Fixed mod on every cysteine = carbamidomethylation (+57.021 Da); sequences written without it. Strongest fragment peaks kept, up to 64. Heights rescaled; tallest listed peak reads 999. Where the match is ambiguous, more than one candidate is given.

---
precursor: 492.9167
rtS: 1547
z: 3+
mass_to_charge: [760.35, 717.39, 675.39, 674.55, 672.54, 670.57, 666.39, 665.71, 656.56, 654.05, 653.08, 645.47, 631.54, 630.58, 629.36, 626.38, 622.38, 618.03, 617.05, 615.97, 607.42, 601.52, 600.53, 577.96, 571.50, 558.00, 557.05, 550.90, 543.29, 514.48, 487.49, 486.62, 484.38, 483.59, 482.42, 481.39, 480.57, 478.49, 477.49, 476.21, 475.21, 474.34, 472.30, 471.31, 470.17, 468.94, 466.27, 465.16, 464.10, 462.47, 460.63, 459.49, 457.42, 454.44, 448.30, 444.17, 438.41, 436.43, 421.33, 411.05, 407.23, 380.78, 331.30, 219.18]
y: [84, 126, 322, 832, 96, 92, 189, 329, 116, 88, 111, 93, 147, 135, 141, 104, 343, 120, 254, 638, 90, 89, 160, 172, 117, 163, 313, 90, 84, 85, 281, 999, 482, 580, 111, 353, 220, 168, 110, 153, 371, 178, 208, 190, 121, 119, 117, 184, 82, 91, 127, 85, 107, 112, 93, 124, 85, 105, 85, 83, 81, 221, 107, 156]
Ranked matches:
1) FVKQVDMDHVMK: very strong
PTMs: none
Calculated mass: 1475.7265 Da
Error: +1.2 ppm
Share of listed intensity explained: 16%
Order not fixed by the main ion series: F1-V2, K3-D6, M11-K12
Matched peaks: 219.18 a2; 380.78 y6²⁺; 514.48 y4; 550.90 b9²⁺; 600.53 b10²⁺; 615.97 y10²⁺; 629.36 y5; 665.71 y11²⁺ or b11²⁺; 717.39 b6; 760.35 y6

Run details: The sample: run type: standard; material: synthetic tryptic peptide pool. Fragmentation was carried out by CID, with Orbitrap Fusion ETD as the instrument. Fragment masses are of low resolution, good to about 0.5 m/z. Sample: chemically synthesised peptides.